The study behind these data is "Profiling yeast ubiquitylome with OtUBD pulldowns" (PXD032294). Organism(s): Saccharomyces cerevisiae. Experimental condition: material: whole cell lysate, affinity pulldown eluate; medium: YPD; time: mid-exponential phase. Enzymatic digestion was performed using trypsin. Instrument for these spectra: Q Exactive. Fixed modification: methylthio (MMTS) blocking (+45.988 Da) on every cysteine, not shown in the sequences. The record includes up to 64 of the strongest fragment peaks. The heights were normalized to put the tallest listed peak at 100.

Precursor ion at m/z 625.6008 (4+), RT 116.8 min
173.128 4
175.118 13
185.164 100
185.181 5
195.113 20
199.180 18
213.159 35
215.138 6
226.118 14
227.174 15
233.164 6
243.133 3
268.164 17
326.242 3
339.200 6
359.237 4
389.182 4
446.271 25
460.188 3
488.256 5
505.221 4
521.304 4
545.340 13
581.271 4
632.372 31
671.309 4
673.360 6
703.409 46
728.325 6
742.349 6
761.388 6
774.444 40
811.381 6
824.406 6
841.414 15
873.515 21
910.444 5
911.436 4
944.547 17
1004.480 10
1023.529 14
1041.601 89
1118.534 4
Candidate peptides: {"VIIFGEHSAVYNKPAVAASVSALR": "secure, 99%"}
Modifications: none
Theoretical neutral mass: 2498.3645 Da
Error: +3.8 ppm
Backbone bonds with an ion: 12 of 23
From protein: Mevalonate kinase (ERG12, P07277)
Residues: 13-36
Protein's organism: Saccharomyces cerevisiae
Residues whose order the peaks leave open: V1-I2, F4-K13, A22-L23
Fragment annotation: y1 = 175.12, y3 = 359.24, y4 = 446.27, y5 = 545.34, y6 = 632.37, y7 = 703.41, y8 = 774.44, y9 = 873.52, y10 = 944.55, y11 = 1041.60, y11(2+) = 521.30, b2 = 213.16, b3 = 326.24, a2 = 185.16, internal-II-CO = 199.18, internal-II = 227.17, internal-PAV = 268.16, internal-PAVA = 339.20